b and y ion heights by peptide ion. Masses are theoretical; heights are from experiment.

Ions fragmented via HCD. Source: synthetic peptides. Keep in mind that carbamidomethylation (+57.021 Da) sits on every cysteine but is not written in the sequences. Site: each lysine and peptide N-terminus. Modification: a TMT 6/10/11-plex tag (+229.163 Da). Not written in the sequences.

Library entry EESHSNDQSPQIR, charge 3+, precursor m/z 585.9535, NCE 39
• 175.12=39 "y1"
• 257.16=11 "y4²⁺"
• 288.20=7 "y2"
• 356.68=58 "b4²⁺"
• 359.21=11 "b1"
• 400.19=41 "b5²⁺"
• 416.26=7 "y3"
• 457.21=21 "b6²⁺"
• 488.26=45 "b2"
• 513.31=79 "y4"
• 514.73=72 "b7²⁺"
• 575.29=100 "b3"
• 578.76=19 "b8²⁺"
• 591.29=5 "y10²⁺"
• 600.35=56 "y5"
• 622.27=15 "b9²⁺"
• 634.80=3 "y11²⁺"
• 670.80=2 "b10²⁺"
• 712.35=27 "b4"
• 728.40=37 "y6"
• 734.83=3 "b11²⁺"
• 799.38=5 "b5"
• 843.43=30 "y7"
• 913.42=3 "b6"
• 957.47=28 "y8"
• 1044.51=31 "y9"

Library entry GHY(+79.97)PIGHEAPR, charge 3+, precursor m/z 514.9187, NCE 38
• 175.12=52 "y1"
• 212.63=8 "b2²⁺"
• 272.17=17 "y2"
• 287.19=7 "b1"
• 305.16=46 "y5²⁺"
• 333.67=39 "y6²⁺"
• 334.14=83 "b3²⁺"
• 343.21=38 "y3"
• 382.67=19 "b4²⁺"
• 424.25=93 "b2"
• 438.74=17 "y8²⁺"
• 472.25=50 "y4"
• 536.25=10 "b7²⁺"
• 609.31=27 "y5"
• 636.29=6 "b9²⁺"
• 666.33=100 "y6"
• 667.28=73 "b3"
• 764.33=8 "b4"
• 779.42=16 "y7"
• 876.47=30 "y8"
• 934.44=8 "b6"

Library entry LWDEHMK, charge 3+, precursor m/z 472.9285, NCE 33
• 322.69=37 "y3²⁺"
• 343.25=12 "b1"
• 376.28=63 "y1"
• 387.21=19 "y4²⁺"
• 455.73=23 "b5²⁺"
• 507.32=100 "y2"
• 521.25=2 "b6²⁺"
• 529.33=6 "b2"
• 537.77=4 "y6²⁺"
• 644.36=72 "b3"
• 773.40=42 "b4"
• 910.46=2 "b5"

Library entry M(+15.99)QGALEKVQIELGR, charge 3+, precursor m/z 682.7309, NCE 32
• 175.12=46 "y1"
• 232.14=11 "y2"
• 345.22=97 "y3"
• 377.21=26 "b1"
• 474.27=17 "y4"
• 505.26=9 "b2"
• 562.29=6 "b3"
• 586.37=77 "y8²⁺"
• 587.35=20 "y5"
• 616.86=46 "b7²⁺"
• 650.89=23 "y9²⁺"
• 666.39=49 "b8²⁺"
• 707.43=17 "y10²⁺"
• 715.41=26 "y6"
• 730.42=51 "b9²⁺"
• 742.95=17 "y11²⁺"
• 746.41=9 "b5"
• 771.46=57 "y12²⁺"
• 786.96=31 "b10²⁺"
• 814.48=26 "y7"
• 835.49=97 "y13²⁺"
• 851.48=100 "b11²⁺"
• 875.45=14 "b6"
• 908.03=20 "b12²⁺"
• 936.54=40 "b13²⁺"

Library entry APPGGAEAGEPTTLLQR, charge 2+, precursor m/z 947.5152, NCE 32
• 175.12=6 "y1"
• 301.21=39 "b1"
• 303.18=1 "y2"
• 398.26=5 "b2"
• 416.26=2 "y3"
• 529.35=1 "y4"
• 630.39=1 "y5"
• 680.39=1 "b6"
• 748.89=11 "y15²⁺"
• 797.42=100 "y16²⁺"
• 809.44=3 "b7"
• 828.49=18 "y7"
• 880.47=2 "b8"
• 957.54=1 "y8"
• 1014.56=5 "y9"
• 1066.54=8 "b10"
• 1085.59=7 "y10"
• 1214.64=2 "y11"
• 1285.67=1 "y12"
• 1342.70=2 "y13"
• 1399.72=4 "y14"
• 1496.77=6 "y15"
• 1593.82=16 "y16"